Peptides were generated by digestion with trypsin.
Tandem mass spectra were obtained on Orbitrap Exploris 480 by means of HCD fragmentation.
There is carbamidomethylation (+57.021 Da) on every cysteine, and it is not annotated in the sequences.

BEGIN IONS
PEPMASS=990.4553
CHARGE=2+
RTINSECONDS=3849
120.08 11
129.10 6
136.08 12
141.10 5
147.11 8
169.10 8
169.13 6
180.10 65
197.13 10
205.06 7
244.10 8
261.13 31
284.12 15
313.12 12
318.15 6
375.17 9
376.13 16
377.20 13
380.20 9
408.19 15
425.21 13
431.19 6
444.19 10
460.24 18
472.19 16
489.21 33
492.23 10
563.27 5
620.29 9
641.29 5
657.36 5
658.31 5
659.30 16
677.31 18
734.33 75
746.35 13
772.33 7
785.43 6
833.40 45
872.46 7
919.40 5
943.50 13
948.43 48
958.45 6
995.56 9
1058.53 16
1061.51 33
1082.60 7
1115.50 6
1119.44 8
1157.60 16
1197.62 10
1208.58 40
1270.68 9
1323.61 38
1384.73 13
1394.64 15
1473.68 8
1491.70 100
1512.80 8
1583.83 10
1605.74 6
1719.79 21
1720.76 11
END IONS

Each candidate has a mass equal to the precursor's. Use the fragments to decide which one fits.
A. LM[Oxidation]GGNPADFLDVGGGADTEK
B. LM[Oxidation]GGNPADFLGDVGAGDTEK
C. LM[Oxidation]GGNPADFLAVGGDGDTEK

LM[Oxidation]GGNPADFLDVGGGADTEK, labeled A.

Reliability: very strong, 99%
Assigned peaks: 120.08 [imm(F)]; 129.10 [y1-H2O]; 141.10 [internal PA-CO]; 147.11 [y1]; 169.10 [internal PA]; 197.13 [b2-CH4SO]; 205.06 [internal M[Oxidation]G]; 261.13 [b2]; 284.12 [internal PAD]; 318.15 [b3]; 375.17 [b4]; 376.13 [internal M[Oxidation]GGN]; 377.20 [y3]; 425.21 [b5-CH4SO]; 431.19 [internal PADF]; 472.19 [b5-NH3]; 489.21 [b5]; 492.23 [y4]; 563.27 [y5]; 620.29 [y6]; 659.30 [y7-H2O]; 677.31 [y7]; 734.33 [y8]; 746.35 [y15^2+]; 772.33 [b8]; 833.40 [y9]; 919.40 [b9]; 948.43 [y10]; 958.45 [parent-CH4SO^2+]; 1061.51 [y11]; 1208.58 [y12]; 1323.61 [y13]; 1394.64 [y14]; 1473.68 [y15-H2O]; 1491.70 [y15]; 1605.74 [y16]; 1719.79 [y18]